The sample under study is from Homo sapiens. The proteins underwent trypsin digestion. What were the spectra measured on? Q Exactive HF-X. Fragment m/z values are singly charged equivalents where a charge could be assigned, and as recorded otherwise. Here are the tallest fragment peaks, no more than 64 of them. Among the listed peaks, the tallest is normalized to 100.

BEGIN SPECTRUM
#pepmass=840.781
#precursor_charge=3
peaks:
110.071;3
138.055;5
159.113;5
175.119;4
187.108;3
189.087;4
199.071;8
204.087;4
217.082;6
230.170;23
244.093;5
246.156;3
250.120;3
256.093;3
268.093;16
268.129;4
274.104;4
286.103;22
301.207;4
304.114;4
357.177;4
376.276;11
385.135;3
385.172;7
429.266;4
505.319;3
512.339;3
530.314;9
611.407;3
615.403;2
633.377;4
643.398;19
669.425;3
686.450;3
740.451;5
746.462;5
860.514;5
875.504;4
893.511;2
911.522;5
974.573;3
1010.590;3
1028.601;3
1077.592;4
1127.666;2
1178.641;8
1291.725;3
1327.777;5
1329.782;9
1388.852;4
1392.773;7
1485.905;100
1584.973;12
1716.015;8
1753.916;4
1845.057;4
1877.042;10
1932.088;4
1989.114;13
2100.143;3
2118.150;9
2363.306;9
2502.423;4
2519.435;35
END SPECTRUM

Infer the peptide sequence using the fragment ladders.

The 3+ precursor ion, m/z 840.781, has neutral mass 2519.321 Da.

With water plus a proton (19.018) as the starting point, the y ladder from the C-terminus reads:
y1 376.276: +357.258 = K(+229.16)
y2 505.319: +129.043 = E
y3 633.377: +128.058 = Q
y4 746.462: +113.085 = L/I
y5 875.504: +129.042 = E
y6 974.573: +99.069 = V
y8 1388.852: +414.279 = a gap that could be G + K(+229.16)
y9 1485.905: +97.053 = P
y10 1584.973: +99.068 = V
y11 1716.015: +131.042 = M
y12 1845.057: +129.042 = E
y13 1932.088: +87.031 = S
y14 1989.114: +57.026 = G
y15 2118.150: +129.036 = E
From the end of the y ladder to the whole peptide (MH+): 402.18 = an unresolved gap

Take a proton (1.007) as the start and read the b series from the N-terminus:
b2 217.082: +216.075 = a gap that could be D + T, or E + S
b3 304.114: +87.032 = S

Given the precursor mass, the b ion at 304.114 and the y ion at 2118.150 break bonds that are 99.07 apart: V

Combined: [216.075 Da]SVEGSEMVP[414.279 Da]VELQEK(+229.16). These steps give only the mass of each gap. L is written for L/I.

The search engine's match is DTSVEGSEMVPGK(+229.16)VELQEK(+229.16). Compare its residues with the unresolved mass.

- DT: calculated 216.075, observed 216.075
- GK(+229.16): calculated 414.279, observed 414.279
Its calculated mass is 2519.319 Da, and the precursor gives 2519.321.

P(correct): 0.99
Explained peaks: 376.276 -> y1 +K(+229.16), 505.319 -> y2 +E, 633.377 -> y3 +Q, 746.462 -> y4 +L, 875.504 -> y5 +E, 974.573 -> y6 +V, 1388.852 -> y8 +GK(+229.16), 1485.905 -> y9 +P, 1584.973 -> y10 +V, 1716.015 -> y11 +M, 1845.057 -> y12 +E, 1932.088 -> y13 +S, 1989.114 -> y14 +G, 2118.150 -> y15 +E, 217.082 -> b2 +DT, 304.114 -> b3 +S, 2100.143 -> y15-H2O, 199.071 -> b2-H2O, 286.103 -> b3-H2O, 385.172 -> b4-H2O, 189.087 -> a2, 159.113 -> int. SV-CO, 187.108 -> int. SV, 256.093 -> int. EGS-H2O, 274.104 -> int. EGS, 512.339 -> int. PGK(+229.16), 611.407 -> int. VPGK(+229.16), 643.398 -> int. GK(+229.16)VE, 740.451 -> int. PGK(+229.16)VE, 230.170 -> cleaved tag